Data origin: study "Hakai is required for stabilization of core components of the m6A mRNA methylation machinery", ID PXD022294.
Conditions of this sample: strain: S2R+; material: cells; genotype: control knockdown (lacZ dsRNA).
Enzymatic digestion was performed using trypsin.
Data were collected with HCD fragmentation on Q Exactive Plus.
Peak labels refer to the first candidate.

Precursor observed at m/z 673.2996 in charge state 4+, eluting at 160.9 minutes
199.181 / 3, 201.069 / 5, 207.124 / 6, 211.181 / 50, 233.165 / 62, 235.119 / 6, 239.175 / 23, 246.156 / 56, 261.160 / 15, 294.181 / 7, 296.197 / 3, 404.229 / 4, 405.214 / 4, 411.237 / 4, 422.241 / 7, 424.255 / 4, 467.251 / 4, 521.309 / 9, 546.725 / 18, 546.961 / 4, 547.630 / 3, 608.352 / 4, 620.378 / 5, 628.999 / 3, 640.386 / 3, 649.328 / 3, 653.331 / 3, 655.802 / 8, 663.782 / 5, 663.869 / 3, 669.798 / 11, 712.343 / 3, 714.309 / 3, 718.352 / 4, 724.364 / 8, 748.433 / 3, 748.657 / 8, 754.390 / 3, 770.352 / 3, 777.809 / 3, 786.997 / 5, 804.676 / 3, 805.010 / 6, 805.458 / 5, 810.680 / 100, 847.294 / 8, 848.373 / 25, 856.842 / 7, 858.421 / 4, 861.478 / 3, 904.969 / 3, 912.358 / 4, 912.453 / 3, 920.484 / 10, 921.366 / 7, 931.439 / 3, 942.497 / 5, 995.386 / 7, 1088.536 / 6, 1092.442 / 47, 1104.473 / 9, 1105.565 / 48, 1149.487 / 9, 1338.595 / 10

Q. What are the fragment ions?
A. y2 = 246.156 | y8 = 995.386 | y9 = 1092.442 | y9^2 = 546.725 | y11^2 = 663.782 | y12^2 = 777.809 | y14^2 = 856.842 | y15^2 = 921.366 | y18^3 = 748.657 | y19^3 = 786.997 | y20^3 = 810.680 | y21^3 = 848.373 | b2 = 261.160 | y15-H2O^2 = 912.358 | a2 = 233.165 | int. PH-CO = 207.124 | int. PH = 235.119

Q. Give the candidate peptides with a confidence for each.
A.
#1 FLADRFVEGTC(+125.05)PHPGC(+125.05)GYEDAR | secure, 99%

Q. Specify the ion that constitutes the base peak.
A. Peak m/z 810.680 -> y20^3: the last 20 residues (ADRFVEGTCPHPGCGYEDAR), charge 3+.

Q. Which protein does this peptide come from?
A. Methionine--tRNA ligase, cytoplasmic (MetRS, A1ZBE9), residues 385 to 406.